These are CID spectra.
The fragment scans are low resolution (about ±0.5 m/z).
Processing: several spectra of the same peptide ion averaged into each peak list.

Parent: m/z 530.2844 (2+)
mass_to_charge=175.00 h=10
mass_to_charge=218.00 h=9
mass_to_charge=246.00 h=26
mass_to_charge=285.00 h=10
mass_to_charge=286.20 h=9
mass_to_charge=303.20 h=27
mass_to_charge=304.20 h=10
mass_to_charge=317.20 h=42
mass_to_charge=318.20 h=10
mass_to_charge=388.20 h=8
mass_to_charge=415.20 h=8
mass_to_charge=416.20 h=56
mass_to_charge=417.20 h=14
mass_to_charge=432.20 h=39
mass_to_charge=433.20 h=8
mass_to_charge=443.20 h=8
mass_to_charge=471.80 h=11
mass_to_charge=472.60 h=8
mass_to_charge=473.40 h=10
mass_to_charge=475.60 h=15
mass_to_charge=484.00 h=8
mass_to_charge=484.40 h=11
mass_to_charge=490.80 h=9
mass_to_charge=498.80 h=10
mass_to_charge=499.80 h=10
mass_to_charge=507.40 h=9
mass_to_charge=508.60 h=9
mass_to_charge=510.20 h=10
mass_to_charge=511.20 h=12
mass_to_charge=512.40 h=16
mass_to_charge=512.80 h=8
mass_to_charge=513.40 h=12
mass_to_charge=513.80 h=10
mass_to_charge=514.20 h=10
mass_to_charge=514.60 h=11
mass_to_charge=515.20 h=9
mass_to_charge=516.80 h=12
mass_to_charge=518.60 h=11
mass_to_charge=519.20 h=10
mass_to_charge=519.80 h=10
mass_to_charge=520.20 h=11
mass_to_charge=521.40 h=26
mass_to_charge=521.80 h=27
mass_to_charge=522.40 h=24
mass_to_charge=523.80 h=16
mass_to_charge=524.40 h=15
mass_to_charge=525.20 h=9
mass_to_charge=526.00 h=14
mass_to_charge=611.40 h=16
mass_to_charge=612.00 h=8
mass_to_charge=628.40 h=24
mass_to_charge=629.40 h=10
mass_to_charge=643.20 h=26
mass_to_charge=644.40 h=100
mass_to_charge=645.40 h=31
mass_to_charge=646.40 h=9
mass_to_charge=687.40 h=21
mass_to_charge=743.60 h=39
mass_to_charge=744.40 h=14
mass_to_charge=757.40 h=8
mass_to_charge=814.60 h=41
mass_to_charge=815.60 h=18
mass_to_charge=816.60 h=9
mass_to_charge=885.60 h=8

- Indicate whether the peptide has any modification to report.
  The answer is no.

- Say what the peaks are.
  175.00  y1 +R
303.20  y2 +Q
432.20  y3 +E
644.40  y5 +LV
743.60  y6 +V
814.60  y7 +A
473.40  y8++ +M
246.00  b2 +NM
317.20  b3 +A
416.20  b4 +V
628.40  b6 +LV
757.40  b7 +E
415.20  y3-NH3
521.40  parent-H2O++
417.20  b4 iso1
433.20  y3 iso1
629.40  b6 iso1
645.40  y5 iso1
744.40  y6 iso1
815.60  y7 iso1

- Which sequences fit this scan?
  1. NMAVLVEQR	confident